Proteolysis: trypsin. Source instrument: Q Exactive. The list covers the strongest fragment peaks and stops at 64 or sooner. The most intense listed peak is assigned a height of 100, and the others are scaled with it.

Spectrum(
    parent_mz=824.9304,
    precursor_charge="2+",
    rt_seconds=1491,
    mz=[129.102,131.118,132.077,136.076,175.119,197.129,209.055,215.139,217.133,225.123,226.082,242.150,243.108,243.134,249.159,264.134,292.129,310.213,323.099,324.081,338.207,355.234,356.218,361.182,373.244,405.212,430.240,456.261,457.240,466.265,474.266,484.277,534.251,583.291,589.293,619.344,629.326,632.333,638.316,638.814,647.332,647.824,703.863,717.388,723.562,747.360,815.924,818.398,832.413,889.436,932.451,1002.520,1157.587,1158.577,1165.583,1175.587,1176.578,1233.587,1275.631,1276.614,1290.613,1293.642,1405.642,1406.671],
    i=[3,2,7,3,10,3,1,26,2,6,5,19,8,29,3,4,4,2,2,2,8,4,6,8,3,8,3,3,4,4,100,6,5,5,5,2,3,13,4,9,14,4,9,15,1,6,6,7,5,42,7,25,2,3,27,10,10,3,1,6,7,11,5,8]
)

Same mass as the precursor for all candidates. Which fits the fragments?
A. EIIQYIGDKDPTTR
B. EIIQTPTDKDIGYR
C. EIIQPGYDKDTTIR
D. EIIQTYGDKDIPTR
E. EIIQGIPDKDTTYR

The answer is A, EIIQYIGDKDPTTR. The counts of b and y ions that match are 15 for A, 9 for B, 9 for C, 10 for D and 9 for E.

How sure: secure, 99%
Explained peaks: y1 +R = 175.119 | y4 +PTT = 474.266 | y5 +D = 589.293 | y6 +K = 717.388 | y7 +D = 832.413 | y8 +G = 889.436 | y9 +I = 1002.520 | y10 +Y = 1165.583 | y10^2 = 583.291 | y11 +Q = 1293.642 | y12^2 +I = 703.863 | b2 +EI = 243.134 | b3 +I = 356.218 | b4 +Q = 484.277 | b10 = 1175.587 | y4-H2O = 456.261 | y4-NH3 = 457.240 | y11-H2O = 1275.631 | y11-NH3 = 1276.614 | y11-H2O^2 = 638.316 | y11-NH3^2 = 638.814 | b2-H2O = 225.123 | b3-H2O = 338.207 | b4-H2O = 466.265 | b5-H2O = 629.326 | b10-H2O = 1157.587 | a2 = 215.139 | parent-H2O^2 = 815.924 | int IQ = 242.150 | int QY-CO = 264.134 | int QY = 292.129 | int IIQ = 355.234 | int IQY = 405.212 | imm. Y = 136.076